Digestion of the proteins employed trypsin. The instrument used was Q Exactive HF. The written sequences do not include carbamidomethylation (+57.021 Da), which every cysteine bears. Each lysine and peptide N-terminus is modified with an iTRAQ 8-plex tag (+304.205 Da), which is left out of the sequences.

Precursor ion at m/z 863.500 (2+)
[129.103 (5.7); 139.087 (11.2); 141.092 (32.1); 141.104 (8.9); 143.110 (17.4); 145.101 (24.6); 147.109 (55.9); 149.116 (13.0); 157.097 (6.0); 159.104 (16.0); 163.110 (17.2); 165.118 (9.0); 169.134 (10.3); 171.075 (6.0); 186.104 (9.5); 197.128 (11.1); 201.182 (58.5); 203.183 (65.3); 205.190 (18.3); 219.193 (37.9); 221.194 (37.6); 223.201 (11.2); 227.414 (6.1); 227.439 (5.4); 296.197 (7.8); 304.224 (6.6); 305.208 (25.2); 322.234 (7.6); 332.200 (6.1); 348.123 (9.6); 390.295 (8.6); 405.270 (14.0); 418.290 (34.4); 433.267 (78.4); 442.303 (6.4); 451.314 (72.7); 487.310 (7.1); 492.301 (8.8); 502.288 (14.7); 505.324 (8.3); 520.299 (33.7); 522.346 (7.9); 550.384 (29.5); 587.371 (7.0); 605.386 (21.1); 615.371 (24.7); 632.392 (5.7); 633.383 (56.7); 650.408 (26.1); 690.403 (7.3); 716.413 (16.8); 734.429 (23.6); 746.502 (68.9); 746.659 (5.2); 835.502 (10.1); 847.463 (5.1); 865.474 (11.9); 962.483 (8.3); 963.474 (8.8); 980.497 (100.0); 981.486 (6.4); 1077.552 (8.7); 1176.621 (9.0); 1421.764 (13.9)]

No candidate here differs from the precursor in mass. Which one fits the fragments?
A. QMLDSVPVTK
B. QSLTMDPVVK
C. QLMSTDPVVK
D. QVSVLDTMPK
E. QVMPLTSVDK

Select B (QSLTMDPVVK). The counts of b and y ions that match are 2 for A, 11 for B, 8 for C, 2 for D and 2 for E.

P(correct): 99%
Explained peaks: 980.497: b6, 433.267: b1, 451.314: y1, 746.502: y4, 633.383: b3, 520.299: b2, 550.384: y2, 305.208: cleaved tag, 615.371: b3-H2O, 734.429: b4, 605.386: a3, 716.413: b4-H2O, 502.288: b2-H2O, 405.270: a1, 865.474: b5, 197.128: internal PV, 169.134: internal PV-CO, 1176.621: b8, 492.301: a2, 963.474: b6-NH3, 1077.552: b7, 962.483: b6-H2O, 296.197: internal PVV, 847.463: b5-H2O